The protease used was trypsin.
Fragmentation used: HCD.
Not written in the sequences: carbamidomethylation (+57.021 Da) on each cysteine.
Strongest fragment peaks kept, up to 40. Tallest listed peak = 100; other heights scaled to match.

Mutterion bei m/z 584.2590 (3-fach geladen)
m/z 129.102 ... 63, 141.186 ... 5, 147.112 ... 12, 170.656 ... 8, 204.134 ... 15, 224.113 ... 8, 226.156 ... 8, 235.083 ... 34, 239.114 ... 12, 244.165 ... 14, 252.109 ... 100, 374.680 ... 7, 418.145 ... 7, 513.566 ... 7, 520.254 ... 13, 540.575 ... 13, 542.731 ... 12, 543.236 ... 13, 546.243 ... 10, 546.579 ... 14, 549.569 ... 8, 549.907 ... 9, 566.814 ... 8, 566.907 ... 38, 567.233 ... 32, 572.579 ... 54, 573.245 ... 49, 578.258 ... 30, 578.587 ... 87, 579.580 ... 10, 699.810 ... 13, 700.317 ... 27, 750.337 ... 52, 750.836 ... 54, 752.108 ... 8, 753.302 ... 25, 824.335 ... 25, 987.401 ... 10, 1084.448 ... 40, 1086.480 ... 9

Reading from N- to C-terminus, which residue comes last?
Lysine, K.

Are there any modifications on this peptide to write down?
No, there is none to report.

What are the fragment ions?
m/z 147.112: y1 +K
m/z 204.134: y2 +G
m/z 753.302: y6
m/z 824.335: y7 +A
m/z 987.401: y8 +Y
m/z 1084.448: y9 +P
m/z 542.731: y9 2+
m/z 699.810: y12 2+ +GEK
m/z 750.337: y13 2+ +T
m/z 546.243: y14 3+ +H
m/z 252.109: b2 +NH
m/z 129.102: y1-H2O
m/z 235.083: b2-NH3
m/z 224.113: a2
m/z 578.258: p-H2O 3+
m/z 578.587: p-NH3 3+
m/z 226.156: int. KP
m/z 239.114: int. HT
m/z 543.236: y9 2+ isotope
m/z 546.579: y14 3+ isotope
m/z 750.836: y13 2+ isotope

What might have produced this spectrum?
NHTGEKPYACTQCGK - 99%